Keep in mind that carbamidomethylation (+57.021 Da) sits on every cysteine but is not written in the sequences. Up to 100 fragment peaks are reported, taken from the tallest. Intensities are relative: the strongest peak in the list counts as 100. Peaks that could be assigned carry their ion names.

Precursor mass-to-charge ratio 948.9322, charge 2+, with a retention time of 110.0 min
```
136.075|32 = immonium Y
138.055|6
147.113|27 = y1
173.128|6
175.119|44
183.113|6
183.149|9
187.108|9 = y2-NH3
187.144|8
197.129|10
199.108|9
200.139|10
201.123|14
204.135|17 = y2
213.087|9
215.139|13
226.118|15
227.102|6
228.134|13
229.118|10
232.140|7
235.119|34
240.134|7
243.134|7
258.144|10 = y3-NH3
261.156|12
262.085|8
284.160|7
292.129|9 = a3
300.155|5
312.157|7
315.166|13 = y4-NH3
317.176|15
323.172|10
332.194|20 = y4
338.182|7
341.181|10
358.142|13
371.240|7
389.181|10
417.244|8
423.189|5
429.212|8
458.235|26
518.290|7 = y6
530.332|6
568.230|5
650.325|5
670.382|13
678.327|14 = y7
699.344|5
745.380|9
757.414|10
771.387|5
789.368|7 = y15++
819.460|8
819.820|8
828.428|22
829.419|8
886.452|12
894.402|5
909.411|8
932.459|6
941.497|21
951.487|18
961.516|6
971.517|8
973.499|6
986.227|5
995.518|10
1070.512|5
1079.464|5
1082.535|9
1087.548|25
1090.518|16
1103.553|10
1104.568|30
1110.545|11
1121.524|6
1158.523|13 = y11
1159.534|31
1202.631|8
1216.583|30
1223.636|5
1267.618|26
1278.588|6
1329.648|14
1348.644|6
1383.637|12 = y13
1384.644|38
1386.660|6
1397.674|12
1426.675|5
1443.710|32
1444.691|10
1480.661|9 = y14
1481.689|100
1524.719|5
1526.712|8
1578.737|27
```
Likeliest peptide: N(+0.98)GFPPPQGPYYCSVGAGK
Confidence in the match: favoured
Not ruled out: NGFPPPQ(+0.98)GPYYCSVGAGK [outside chance]
The fragments leave the site open.

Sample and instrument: Sampled organism(s): Schistosoma mansoni. Sample conditions: material: male head; time: adult, 45 days after mouse infection; sex: male. The protease here was trypsin.